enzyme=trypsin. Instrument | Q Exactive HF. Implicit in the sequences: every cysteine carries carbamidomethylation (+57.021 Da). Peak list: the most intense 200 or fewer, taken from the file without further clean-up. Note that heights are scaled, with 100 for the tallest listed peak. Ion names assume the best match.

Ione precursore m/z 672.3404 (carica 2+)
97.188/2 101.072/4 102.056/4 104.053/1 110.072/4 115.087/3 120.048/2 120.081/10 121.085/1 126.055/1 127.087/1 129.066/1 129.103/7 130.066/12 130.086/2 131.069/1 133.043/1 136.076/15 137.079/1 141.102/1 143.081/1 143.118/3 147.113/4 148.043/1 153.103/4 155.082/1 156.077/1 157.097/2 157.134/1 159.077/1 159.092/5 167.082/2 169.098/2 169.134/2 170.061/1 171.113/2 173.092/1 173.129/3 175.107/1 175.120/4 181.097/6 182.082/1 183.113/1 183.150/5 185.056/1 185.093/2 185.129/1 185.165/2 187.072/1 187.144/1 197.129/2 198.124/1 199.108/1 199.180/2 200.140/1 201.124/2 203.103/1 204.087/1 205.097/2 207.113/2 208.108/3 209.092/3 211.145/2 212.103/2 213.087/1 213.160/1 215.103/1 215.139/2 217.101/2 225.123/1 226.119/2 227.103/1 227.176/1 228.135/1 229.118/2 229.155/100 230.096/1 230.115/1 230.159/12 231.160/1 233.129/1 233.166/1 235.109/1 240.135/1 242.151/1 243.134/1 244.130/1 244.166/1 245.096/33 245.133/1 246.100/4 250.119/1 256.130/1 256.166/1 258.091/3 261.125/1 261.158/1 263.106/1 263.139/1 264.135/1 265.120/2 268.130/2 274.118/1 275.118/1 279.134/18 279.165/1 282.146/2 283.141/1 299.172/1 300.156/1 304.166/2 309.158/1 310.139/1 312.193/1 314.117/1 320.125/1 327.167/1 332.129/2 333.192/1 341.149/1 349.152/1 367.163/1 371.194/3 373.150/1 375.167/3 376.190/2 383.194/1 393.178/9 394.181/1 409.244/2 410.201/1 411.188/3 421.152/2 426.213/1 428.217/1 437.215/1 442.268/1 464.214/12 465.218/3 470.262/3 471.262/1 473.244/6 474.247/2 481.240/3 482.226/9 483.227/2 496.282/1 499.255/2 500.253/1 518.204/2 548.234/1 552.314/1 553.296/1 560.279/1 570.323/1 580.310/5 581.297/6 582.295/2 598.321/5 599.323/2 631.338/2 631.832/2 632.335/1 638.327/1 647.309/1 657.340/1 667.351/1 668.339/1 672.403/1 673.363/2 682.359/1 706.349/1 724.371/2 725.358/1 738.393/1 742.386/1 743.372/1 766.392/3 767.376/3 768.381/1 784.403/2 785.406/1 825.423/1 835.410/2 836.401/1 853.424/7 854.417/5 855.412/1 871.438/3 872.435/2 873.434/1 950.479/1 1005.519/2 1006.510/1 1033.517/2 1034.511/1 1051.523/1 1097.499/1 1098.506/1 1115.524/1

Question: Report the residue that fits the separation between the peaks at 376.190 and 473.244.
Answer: Observed 97.054, residue mass 97.053, matched to proline (P).

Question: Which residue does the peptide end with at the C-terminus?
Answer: Leucine or isoleucine, written L/I.

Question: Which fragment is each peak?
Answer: 229.155 y2; 245.096 PM[Oxidation] internal; 230.159 y2+i; 482.226 b5-17; 853.424 b8-18; 581.297 b6-17; 473.244 y4; 181.097 PT-18 internal; 598.321 b6; 159.092 W immonium; 580.310 b6-18; 101.072 a1; 246.100 PM[Oxidation] internal+i; 470.262 PTTAV internal; 208.108 b2-18; 143.118 AV-28 internal; 767.376 b7-17; 209.092 b2-17; 411.188 b4-17; 371.194 PTTA internal; 871.438 b8; 766.392 b7-18; 481.240 b5-18; 217.101 PM[Oxidation]-28 internal; 499.255 b5; 518.204 WSPM[Oxidation] internal; 483.227 b5-17+i; 167.082 SP-18 internal; 171.113 AV internal; 332.129 SPM[Oxidation] internal; 185.093 SP internal; 226.119 b2; 211.145 y2-18; 282.146 PTT-18 internal; 474.247 y4+i; 376.190 y3; 157.097 SP-28 internal; 409.244 y4-64; 599.323 b6+i; 872.435 b8+i; 784.403 b7; 1098.506 b10-17; 155.082 TA-18 internal; 312.193 y3-64; 496.282 y5-64; 327.167 b3; 173.092 TA internal; 1097.499 b10-18; 199.108 PT internal; 560.279 y5; 570.323 a6; 950.479 b9-18; 175.107 TT-28 internal; 309.158 b3-18; 785.406 b7+i; 104.053 M immonium; 300.156 PTT internal; 198.124 a2; 768.381 b7-17+i; 314.117 SPM[Oxidation]-18 internal; 682.359 y6-64; 873.434 b8+2i; 203.103 TT internal; 274.118 WS internal; 299.172 a3; 231.160 y2+2i; 471.262 PTTAV internal+i; 1051.523 b10-64; 310.139 b3-17; 428.217 b4; 1115.524 b10; 410.201 b4-18

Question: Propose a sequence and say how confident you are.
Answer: QPTTAVWSPM[Oxidation]PL
Conf.: strong
Could also be: QPTTAVWSP[Oxidation]MPL [very weak]

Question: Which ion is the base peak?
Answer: The peak at m/z 229.155 is assigned to y2, which represents the last 2 residues (PL), charge 1+.

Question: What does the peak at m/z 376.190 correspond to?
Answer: The ion at m/z 376.190 is y3, corresponding to the last 3 residues (MPL), charge 1+.

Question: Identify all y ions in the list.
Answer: y2, y3, y4 and y5.